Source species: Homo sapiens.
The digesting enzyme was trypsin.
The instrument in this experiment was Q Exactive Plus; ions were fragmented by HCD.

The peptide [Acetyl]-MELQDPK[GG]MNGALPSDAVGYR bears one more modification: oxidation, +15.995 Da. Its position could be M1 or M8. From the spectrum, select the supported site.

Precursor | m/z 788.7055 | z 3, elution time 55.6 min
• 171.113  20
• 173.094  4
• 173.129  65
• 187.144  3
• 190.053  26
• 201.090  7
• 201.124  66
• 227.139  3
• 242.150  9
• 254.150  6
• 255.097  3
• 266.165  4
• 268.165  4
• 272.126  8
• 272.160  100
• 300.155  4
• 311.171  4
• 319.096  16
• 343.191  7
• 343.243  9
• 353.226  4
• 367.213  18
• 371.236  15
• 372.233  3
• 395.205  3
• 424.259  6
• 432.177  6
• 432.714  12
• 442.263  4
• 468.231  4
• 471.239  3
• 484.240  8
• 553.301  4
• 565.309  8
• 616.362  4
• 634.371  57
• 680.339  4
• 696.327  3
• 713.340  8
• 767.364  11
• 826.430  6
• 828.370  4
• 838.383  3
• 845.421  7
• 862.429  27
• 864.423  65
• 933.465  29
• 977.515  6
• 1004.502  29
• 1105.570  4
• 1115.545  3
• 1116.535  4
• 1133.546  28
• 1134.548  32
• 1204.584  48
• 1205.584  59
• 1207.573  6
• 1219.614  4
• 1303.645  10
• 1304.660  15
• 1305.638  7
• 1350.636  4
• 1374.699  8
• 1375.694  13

It is on M1, making the peptide [Acetyl]-M[Oxidation]ELQDPK[GG]MNGALPSDAVGYR. The modification must be on M1, not on M8, to fit b1 at 190.053, b2 at 319.096 and y15²⁺ at 845.421.

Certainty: 0.99
Annotation: {"190.05": "b1", "255.10": "b2-CH4SO", "319.10": "b2", "395.21": "y3", "432.18": "b3", "432.71": "y8²⁺", "565.31": "y5", "680.34": "y6", "767.36": "y7", "845.42": "y15²⁺", "864.42": "y8", "977.52": "y9", "1105.57": "y11", "1219.61": "y12", "1350.64": "y13"}